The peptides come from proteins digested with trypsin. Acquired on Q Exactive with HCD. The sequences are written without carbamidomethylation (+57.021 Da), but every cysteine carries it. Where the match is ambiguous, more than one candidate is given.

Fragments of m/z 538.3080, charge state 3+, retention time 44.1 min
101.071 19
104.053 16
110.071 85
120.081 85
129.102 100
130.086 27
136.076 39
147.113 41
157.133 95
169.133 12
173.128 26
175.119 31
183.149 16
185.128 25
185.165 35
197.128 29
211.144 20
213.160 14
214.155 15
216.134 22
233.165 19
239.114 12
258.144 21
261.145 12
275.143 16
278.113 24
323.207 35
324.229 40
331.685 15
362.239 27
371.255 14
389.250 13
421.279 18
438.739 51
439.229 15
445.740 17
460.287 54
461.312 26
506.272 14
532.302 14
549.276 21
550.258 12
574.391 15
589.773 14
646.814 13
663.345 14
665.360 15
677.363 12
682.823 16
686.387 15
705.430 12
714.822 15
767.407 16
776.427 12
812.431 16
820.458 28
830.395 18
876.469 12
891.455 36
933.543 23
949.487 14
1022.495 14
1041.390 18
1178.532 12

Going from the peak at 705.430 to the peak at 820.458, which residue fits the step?
The difference is 115.028, which corresponds to aspartate (D), residue mass 115.027.

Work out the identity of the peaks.
y(1)	147.113
y(3)	362.239
y(4)	461.312
y(5)	574.391
y(6)	705.430
y(7)	820.458
y(8)	933.543
y(12)^2	686.387
y(1)-H2O	129.102
y(1)-NH3	130.086
b(5)-H2O	549.276
b(5)-NH3	550.258
b(5)-H2O^2	275.143
b(6)-NH3	663.345
b(6)-H2O^2	331.685
b(7)-NH3	776.427
b(8)-NH3	891.455
b(8)-H2O^2	445.740
b(9)-NH3	1022.495
a(1)	101.071
a(2)	214.155
parent-H2O^3	532.302
int ITSH	439.229
imm(M)	104.053
imm(H)	110.071

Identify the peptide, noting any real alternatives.
- QITSHLLDMLVSKK (99%)

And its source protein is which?
Protein unc-45 homolog B (UNC45B, Q8IWX7), residues 277 to 290.

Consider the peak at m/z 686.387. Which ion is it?
Ion y(12)^2 is the peak at m/z 686.387: the last 12 residues (TSHLLDMLVSKK), charge 2+.

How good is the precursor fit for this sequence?
Compared with the calculated m/z (538.3079), the error amounts to +0.2 ppm.

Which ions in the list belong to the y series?
y1, y3, y4, y5, y6, y7, y8 and y12.